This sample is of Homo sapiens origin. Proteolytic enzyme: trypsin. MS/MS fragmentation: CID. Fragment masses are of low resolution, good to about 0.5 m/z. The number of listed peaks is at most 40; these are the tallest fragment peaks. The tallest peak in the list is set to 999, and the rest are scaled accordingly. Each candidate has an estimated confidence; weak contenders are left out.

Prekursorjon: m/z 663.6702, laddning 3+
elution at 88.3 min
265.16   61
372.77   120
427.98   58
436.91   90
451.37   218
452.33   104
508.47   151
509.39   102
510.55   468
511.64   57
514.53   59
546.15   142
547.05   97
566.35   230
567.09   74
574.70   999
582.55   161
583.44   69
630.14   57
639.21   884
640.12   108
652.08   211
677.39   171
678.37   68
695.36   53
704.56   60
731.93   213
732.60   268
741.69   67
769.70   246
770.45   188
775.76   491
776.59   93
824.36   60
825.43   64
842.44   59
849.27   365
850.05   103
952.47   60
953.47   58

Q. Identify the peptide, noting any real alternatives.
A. EYFSWEGAFQHVGK(+304.21) [99%]

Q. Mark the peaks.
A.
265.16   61 a2
372.77   120 y4^2
427.98   58 ?
436.91   90 y5^2
451.37   218 y1
452.33   104 ?
508.47   151 y2
509.39   102 ?
510.55   468 y6^2
511.64   57 ?
514.53   59 ?
546.15   142 y7^2
547.05   97 ?
566.35   230 ?
567.09   74 ?
574.70   999 y8^2
582.55   161 ?
583.44   69 ?
630.14   57 ?
639.21   884 y9^2
640.12   108 ?
652.08   211 ?
677.39   171 ?
678.37   68 ?
695.36   53 b5-H2O
704.56   60 ?
731.93   213 y10^2
732.60   268 ?
741.69   67 ?
769.70   246 b13^2
770.45   188 ?
775.76   491 y11^2
776.59   93 ?
824.36   60 b6-H2O
825.43   64 ?
842.44   59 b6
849.27   365 y12^2
850.05   103 ?
952.47   60 b8-H2O
953.47   58 ?